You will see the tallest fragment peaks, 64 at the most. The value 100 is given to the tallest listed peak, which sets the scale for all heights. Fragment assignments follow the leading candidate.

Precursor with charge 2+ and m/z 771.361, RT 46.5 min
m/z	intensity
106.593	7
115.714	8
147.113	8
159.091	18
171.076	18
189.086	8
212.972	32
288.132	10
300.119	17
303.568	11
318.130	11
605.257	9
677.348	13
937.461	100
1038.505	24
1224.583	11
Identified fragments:
* 147.11 = y1
* 159.09 = imm. W
* 171.08 = b2-H2O
* 189.09 = b2
* 288.13 = int(WT)
* 300.12 = b3-H2O
* 318.13 = b3
* 605.26 = b5
* 677.35 = y6
* 937.46 = y8
* 1038.51 = y9
* 1224.58 = y10
Plausible peptides:
#1 STEWTPYSDQSIK | 0.99
Modifications: none | Chemical formula: C68H100N16O25 | Calculated mass: 1540.7046 Da | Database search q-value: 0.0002 | Observed mass: 1540.707 Da | Specificity: one end was not made by the enzyme

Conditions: The sample originates from Bos taurus. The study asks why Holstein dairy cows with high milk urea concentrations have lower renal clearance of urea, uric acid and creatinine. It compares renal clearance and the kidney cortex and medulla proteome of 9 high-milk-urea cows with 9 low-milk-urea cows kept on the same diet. Sample details: strain: German Holstein; material: kidney cortex and medulla; medium: total mixed ration, 15% crude protein. Digestion protease: trypsin. Acquisition instrument: Q Exactive HF.